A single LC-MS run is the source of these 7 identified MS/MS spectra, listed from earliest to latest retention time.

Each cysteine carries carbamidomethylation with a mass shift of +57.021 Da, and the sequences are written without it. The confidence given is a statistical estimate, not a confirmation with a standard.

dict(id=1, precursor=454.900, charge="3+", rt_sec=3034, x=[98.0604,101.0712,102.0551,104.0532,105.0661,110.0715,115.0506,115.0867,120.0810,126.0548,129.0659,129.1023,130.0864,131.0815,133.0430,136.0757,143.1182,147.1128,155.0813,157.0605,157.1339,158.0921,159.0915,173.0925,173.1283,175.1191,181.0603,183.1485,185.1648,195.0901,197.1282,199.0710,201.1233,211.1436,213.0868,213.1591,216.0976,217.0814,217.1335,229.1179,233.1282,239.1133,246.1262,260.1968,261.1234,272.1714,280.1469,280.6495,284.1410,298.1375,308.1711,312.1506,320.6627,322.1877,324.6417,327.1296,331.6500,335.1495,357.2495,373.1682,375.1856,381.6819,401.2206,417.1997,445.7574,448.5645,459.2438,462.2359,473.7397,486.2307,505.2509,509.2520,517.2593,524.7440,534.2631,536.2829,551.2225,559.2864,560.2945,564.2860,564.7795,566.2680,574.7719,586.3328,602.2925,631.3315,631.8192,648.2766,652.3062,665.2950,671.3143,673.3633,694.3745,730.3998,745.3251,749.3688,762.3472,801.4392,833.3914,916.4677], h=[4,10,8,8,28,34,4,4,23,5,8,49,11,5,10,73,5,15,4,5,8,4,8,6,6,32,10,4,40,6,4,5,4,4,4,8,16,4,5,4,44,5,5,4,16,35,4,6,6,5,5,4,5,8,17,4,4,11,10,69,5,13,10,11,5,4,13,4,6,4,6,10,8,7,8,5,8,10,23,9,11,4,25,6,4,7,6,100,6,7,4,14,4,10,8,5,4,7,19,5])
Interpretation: VLDSICSGKEPR with an M+2 precursor
How sure: 0.99
Peak assignments:
* 185.1648 = a2
* 272.1714 = y2
* 175.1191 = y1
* 574.7719 = y10++
* 833.3914 = y7
* 673.3633 = y6
* 417.1997 = y7++
* 133.0430 = imm C(cam)
* 517.2593 = y9++
* 213.1591 = b2
* 102.0551 = imm E
* 473.7397 = y8++
* 586.3328 = y5
* 448.5645 = precursor-NH3+++
* 158.0921 = y1-NH3

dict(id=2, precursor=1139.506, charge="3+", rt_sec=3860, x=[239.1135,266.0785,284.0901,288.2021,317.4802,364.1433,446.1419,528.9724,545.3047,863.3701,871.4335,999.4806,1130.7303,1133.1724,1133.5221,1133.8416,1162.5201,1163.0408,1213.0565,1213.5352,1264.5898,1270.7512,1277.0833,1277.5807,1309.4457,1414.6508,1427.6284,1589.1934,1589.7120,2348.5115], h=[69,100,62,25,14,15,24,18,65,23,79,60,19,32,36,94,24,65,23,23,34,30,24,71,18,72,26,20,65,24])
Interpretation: HTSYTCIGATGPCCATLHYGHAGAPNDQEIR with an M+1 precursor
How sure: 0.90
Peak assignments:
* 871.4335 = y7
* 1277.5807 = y24++ 13C
* 239.1135 = b2
* 545.3047 = y4
* 999.4806 = y9
* 1264.5898 = y12
* 1133.1724 = precursor-H2O+++
* 288.2021 = y2
* 1277.0833 = y24++
* 1162.5201 = y21++
* 863.3701 = b7
* 1213.0565 = y22++
* 1589.1934 = y29++

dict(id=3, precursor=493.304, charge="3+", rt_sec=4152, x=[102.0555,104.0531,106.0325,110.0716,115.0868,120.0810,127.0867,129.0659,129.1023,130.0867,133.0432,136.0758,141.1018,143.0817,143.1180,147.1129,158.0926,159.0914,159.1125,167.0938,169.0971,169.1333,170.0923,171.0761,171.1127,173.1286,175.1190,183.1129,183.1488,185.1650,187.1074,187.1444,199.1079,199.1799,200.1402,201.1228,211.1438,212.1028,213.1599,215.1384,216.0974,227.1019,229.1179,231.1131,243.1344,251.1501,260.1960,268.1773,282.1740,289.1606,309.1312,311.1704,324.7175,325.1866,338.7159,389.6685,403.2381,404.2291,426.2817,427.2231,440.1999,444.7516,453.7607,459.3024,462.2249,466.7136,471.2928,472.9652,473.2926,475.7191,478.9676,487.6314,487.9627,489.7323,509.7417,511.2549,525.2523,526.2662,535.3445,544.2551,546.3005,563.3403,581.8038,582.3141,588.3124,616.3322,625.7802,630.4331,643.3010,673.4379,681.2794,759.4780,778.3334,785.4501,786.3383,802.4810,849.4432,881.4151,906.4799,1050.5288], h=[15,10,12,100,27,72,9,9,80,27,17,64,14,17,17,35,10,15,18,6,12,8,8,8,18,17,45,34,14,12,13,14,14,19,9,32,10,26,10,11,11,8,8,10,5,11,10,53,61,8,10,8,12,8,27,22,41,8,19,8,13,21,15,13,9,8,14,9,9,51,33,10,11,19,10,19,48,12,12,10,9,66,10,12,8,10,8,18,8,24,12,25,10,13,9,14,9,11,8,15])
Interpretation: GRVIHLETLLK[Carbamyl]R
How sure: 0.90
Peak assignments:
* 110.0716 = imm H
* 563.3403 = b5
* 282.1740 = b5++
* 175.1190 = y1
* 403.2381 = b7++
* 338.7159 = b6++
* 673.4379 = y5
* 444.7516 = b8-H2O++
* 426.2817 = b4
* 102.0555 = imm E
* 453.7607 = b8++
* 802.4810 = y6
* 459.3024 = y3
* 785.4501 = y6-NH3
* 535.3445 = a5
* 487.9627 = precursor-NH3+++ 13C
* 158.0926 = y1-NH3
* 487.6314 = precursor-NH3+++

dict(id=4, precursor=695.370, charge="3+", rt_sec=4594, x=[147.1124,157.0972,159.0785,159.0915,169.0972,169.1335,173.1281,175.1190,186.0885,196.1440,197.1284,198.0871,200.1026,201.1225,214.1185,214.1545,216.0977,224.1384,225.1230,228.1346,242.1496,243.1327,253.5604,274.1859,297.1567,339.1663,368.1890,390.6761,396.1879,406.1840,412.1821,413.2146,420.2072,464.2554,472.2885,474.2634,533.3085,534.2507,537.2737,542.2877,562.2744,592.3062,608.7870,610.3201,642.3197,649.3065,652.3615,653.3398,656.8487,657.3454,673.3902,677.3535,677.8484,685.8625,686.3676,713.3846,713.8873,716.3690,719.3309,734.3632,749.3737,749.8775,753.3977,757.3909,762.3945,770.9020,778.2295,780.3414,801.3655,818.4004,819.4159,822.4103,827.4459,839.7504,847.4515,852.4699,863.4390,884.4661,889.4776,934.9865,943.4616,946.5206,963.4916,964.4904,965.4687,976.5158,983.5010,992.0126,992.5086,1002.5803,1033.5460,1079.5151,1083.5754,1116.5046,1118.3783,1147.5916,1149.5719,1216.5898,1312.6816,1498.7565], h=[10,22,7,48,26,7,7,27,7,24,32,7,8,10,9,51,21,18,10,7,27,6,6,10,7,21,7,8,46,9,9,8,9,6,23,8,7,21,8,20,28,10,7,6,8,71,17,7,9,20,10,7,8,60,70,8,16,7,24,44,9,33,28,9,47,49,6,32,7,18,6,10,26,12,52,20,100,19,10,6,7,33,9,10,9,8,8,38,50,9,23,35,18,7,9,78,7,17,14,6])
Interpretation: VGGTNLDITQHVITVNGSEK with an M+2 precursor
How sure: 0.99
Peak assignments:
* 847.4515 = y8
* 992.5086 = y19++ 13C
* 770.9020 = y14++
* 762.3945 = y14-NH3++
* 734.3632 = y7
* 992.0126 = y19++
* 946.5206 = y9
* 827.4459 = y15++
* 157.0972 = b2
* 534.2507 = y5
* 216.0977 = internal-GGT
* 657.3454 = y12++ 13C
* 542.2877 = b6
* 884.4661 = y16++
* 1083.5754 = y10
* 713.8873 = y13++ 13C
* 1312.6816 = y12
* 147.1124 = y1
* 963.4916 = y18++
* 214.1185 = b3
* 656.8487 = y12++
* 412.1821 = b5-NH3
* 420.2072 = y4
* 713.3846 = y13++
* 983.5010 = y19-NH3++
* 297.1567 = b4-H2O
* 198.0871 = internal-GGT-H2O
* 934.9865 = y17++

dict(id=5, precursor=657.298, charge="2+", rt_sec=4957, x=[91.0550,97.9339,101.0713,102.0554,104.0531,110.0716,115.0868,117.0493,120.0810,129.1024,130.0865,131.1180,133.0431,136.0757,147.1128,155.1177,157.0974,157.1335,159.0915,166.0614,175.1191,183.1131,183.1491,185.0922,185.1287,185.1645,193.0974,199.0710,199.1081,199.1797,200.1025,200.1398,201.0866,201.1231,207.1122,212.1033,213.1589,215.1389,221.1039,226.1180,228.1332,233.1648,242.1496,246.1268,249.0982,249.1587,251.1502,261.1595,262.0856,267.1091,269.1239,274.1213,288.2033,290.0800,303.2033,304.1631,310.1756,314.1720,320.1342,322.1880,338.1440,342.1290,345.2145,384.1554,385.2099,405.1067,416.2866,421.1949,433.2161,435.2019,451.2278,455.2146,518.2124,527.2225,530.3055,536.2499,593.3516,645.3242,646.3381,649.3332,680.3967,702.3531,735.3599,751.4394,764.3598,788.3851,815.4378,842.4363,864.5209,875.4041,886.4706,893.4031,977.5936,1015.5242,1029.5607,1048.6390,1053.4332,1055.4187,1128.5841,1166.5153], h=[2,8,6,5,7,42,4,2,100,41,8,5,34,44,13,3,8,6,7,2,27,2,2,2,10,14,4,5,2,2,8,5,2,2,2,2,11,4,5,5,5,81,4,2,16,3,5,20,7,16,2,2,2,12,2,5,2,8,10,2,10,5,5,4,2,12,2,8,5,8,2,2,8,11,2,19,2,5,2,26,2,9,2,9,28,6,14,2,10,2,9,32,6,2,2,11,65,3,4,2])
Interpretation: FLCEDLTMER
How sure: 0.99
Peak assignments:
* 120.0810 = imm F
* 233.1648 = a2
* 1053.4332 = y8
* 133.0431 = imm C(cam)
* 893.4031 = y7
* 764.3598 = y6
* 175.1191 = y1
* 649.3332 = y5
* 261.1595 = b2
* 536.2499 = y4
* 405.1067 = internal-CED
* 290.0800 = internal-CE
* 527.2225 = y8++
* 435.2019 = y3
* 518.2124 = y8-H2O++
* 421.1949 = b3
* 104.0531 = imm M
* 262.0856 = internal-CE-CO
* 304.1631 = y2
* 102.0554 = imm E
* 215.1389 = internal-LT
* 274.1213 = internal-LC
* 1166.5153 = y9
* 246.1268 = internal-LC-CO

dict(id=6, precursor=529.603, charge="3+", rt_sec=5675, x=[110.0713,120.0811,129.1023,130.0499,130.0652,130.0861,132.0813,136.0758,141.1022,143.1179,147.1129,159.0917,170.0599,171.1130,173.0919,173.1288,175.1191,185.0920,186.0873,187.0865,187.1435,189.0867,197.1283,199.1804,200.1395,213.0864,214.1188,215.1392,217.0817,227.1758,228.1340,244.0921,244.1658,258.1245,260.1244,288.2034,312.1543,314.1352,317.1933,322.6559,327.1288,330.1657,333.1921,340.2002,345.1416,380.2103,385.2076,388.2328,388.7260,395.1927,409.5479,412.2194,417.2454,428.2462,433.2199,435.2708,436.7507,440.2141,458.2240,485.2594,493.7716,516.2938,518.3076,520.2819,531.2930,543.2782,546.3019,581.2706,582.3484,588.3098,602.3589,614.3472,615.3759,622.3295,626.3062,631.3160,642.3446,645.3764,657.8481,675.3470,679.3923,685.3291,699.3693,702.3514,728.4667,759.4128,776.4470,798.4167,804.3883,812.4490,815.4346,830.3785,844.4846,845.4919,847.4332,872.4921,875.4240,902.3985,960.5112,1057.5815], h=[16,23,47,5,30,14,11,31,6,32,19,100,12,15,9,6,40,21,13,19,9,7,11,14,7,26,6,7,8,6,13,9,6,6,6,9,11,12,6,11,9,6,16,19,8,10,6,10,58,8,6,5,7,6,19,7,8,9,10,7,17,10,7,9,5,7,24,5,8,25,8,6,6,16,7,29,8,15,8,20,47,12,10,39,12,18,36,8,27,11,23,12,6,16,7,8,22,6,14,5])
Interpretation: QDTLWQLNGNLER
How sure: 0.98
Peak assignments:
* 159.0917 = imm W
* 175.1191 = y1
* 702.3514 = y6
* 588.3098 = y5
* 815.4346 = y7
* 685.3291 = y6-NH3
* 312.1543 = internal-DTL-H2O
* 458.2240 = b4
* 440.2141 = b4-H2O
* 327.1288 = b3-H2O
* 244.0921 = b2
* 345.1416 = b3
* 798.4167 = y7-NH3
* 417.2454 = y3
* 330.1657 = internal-DTL
* 531.2930 = y4

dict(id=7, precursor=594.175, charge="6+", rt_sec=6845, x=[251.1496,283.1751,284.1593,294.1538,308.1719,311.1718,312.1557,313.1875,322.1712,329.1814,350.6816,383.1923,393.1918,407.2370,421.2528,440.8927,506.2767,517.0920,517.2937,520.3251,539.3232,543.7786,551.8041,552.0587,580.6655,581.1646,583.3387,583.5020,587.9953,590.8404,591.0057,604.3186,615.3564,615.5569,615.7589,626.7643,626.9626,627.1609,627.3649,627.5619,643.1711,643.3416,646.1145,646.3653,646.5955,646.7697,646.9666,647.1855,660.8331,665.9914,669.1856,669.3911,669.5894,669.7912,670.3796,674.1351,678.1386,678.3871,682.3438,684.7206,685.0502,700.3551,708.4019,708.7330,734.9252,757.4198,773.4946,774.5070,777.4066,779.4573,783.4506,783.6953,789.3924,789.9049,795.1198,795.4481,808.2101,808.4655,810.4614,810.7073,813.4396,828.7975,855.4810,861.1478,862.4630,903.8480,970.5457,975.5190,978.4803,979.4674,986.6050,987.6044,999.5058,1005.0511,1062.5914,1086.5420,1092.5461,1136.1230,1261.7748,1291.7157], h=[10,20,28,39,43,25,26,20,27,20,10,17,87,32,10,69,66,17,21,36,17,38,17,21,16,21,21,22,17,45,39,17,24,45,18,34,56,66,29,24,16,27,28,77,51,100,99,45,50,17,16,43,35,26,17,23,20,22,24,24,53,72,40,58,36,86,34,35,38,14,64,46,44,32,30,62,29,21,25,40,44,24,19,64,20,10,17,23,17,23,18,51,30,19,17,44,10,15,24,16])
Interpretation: NTIVGHILKPTIFALLLRVHPHSWLGHISMR with an M+3 precursor
How sure: 0.99
Peak assignments:
* 393.1918 = y3
* 757.4198 = y19+++
* 700.3551 = y6
* 440.8927 = y11+++
* 506.2767 = y4
* 861.1478 = y22+++
* 795.4481 = y20+++ 13C
* 708.7330 = y18+++ 13C
* 685.0502 = y17+++ 13C
* 660.8331 = y11++
* 590.8404 = precursor-NH3^6
* 1086.5420 = y9
* 813.4396 = y7
* 308.1719 = internal-GHI
* 708.4019 = y18+++
* 591.0057 = precursor-NH3^6 13C
* 294.1538 = internal-VGH
* 543.7786 = y9++
* 407.2370 = internal-IVGH
* 795.1198 = y20+++
* 643.3416 = y5
* 322.1712 = y5++
* 312.1557 = b3-NH3
* 311.1718 = b3-H2O
* 828.7975 = y21+++
* 682.3438 = y6-H2O
* 684.7206 = y17+++
* 329.1814 = b3
* 604.3186 = b6-H2O
* 350.6816 = y6++
* 421.2528 = internal-GHIL
* 903.8480 = y23+++

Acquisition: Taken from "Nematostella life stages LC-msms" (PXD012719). Species sampled: Nematostella vectensis. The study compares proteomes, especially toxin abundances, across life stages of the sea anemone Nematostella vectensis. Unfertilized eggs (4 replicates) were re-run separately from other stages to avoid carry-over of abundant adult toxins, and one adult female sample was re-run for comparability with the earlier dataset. Enzyme used for proteolysis: trypsin. Spectra from Q Exactive, fragmentation method HCD.